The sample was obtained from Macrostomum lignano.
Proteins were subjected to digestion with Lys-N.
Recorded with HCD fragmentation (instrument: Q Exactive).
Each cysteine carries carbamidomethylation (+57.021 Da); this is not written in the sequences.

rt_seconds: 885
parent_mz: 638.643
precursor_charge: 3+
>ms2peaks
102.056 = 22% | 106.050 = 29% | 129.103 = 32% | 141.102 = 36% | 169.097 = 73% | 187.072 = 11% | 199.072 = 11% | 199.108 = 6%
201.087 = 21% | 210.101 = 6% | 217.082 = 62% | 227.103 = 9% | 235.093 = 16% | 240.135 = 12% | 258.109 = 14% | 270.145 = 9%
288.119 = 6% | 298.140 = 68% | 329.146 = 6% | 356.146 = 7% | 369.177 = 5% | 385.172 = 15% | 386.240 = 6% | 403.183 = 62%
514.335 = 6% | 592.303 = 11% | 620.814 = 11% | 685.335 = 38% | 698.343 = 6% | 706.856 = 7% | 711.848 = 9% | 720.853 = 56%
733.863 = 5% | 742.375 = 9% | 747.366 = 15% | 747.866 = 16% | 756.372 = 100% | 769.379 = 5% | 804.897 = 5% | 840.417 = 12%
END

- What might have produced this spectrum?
  * KKEKPEEGGEAGEAAPAES (confident)

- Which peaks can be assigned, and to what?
  106.050 (y1) | 235.093 (y2) | 403.183 (y4) | 129.103 (b2++) | 386.240 (b3) | 514.335 (b4) | 592.303 (b11++) | 620.814 (b12++) | 685.335 (b13++) | 720.853 (b14++) | 756.372 (b15++) | 804.897 (b16++) | 840.417 (b17++) | 217.082 (y2-H2O) | 288.119 (y3-H2O) | 385.172 (y4-H2O) | 711.848 (b14-H2O++) | 747.366 (b15-H2O++) | 141.102 (int. AP-CO) | 169.097 (int. AP) | 187.072 (int. EG) | 199.108 (int. PE-CO) | 201.087 (int. EA) | 227.103 (int. PE) | 240.135 (int. AAP) | 258.109 (int. GEA) | 298.140 (int. PAE) | 329.146 (int. AGEA) | 356.146 (int. PEE) | 369.177 (int. EAAP) | 102.056 (immonium E) | 747.866 (b15-H2O++ isotope)

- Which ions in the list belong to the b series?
  b2, b3, b4, b11, b12, b13, b14, b15, b16 and b17.

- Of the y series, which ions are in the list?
  y1, y2 and y4.